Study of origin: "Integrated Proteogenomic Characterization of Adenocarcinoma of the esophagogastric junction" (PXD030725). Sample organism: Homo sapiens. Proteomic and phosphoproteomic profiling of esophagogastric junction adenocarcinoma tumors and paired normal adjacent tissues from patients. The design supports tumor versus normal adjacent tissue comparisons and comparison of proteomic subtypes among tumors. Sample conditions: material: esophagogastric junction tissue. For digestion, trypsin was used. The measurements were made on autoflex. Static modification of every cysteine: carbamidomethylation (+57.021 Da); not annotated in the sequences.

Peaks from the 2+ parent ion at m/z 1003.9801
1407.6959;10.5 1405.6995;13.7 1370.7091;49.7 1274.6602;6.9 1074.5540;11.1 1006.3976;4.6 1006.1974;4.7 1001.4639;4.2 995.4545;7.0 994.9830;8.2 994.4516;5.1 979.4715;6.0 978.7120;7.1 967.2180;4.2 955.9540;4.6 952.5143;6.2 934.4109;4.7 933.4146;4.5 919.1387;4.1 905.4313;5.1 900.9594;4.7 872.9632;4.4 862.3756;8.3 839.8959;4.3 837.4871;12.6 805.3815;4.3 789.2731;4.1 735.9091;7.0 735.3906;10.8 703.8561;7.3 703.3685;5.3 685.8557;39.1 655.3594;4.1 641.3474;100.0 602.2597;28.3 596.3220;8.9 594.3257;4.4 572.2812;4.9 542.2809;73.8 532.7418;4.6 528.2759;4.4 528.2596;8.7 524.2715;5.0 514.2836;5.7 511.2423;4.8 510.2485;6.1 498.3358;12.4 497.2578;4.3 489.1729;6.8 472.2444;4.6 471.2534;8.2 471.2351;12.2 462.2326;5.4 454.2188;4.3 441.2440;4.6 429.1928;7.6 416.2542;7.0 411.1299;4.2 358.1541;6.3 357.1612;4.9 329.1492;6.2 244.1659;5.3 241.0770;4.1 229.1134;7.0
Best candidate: AQECLPYAAWCQLAVAR
Probability: 90%
Mods: only the fixed ones; Formula: C88H135N25O25S2; Calculated monoisotopic mass: 2005.9502 Da; Precursor mass error: -2.3 ppm; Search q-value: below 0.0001; Species: Homo sapiens; Observed mass: 2005.946 Da; Residues the ladder does not order: A1-E3, P6-Y7, A9-L13, A14-R17
Fragment matches:
416.2542	y4
1074.5540	y9
1405.6995	y12
703.3685	y12++
329.1492	b3
489.1729	b4
602.2597	b5
862.3756	b7
933.4146	b8
994.9830	precursor-H2O++
995.4545	precursor-NH3++
934.4109	b8 iso1